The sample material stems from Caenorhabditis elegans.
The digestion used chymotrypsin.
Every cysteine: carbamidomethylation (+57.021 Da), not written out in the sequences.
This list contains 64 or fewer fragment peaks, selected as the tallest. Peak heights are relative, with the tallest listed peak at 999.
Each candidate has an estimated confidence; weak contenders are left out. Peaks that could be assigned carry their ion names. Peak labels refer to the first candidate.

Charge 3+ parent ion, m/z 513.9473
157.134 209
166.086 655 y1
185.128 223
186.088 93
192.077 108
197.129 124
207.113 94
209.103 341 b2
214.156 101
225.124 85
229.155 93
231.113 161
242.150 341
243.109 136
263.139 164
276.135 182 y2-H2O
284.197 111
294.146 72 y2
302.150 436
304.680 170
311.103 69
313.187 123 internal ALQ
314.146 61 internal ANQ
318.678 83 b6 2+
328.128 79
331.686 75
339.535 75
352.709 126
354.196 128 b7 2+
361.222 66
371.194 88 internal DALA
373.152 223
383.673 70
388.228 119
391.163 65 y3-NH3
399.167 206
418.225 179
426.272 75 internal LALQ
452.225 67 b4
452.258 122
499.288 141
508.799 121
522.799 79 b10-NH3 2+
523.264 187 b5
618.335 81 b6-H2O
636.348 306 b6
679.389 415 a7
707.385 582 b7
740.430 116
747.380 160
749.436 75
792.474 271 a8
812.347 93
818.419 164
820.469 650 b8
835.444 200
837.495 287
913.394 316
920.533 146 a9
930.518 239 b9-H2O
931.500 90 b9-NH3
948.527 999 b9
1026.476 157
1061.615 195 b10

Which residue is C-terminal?
Phenylalanine [F].

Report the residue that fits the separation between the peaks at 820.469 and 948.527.
The observed gap, 128.058, agrees with the residue mass of glutamine (Q), 128.059.

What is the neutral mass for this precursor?
It is 1538.820 Da, since (m/z − 1.00728) × 3 gives that value.

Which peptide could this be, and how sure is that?
AHKDALALQIANQF (almost certain, 99%)

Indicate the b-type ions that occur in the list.
b2, b4, b5, b6, b7, b8, b9 and b10.

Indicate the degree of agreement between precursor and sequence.
The mass error is -0.3 ppm, as the calculated m/z is 513.9475.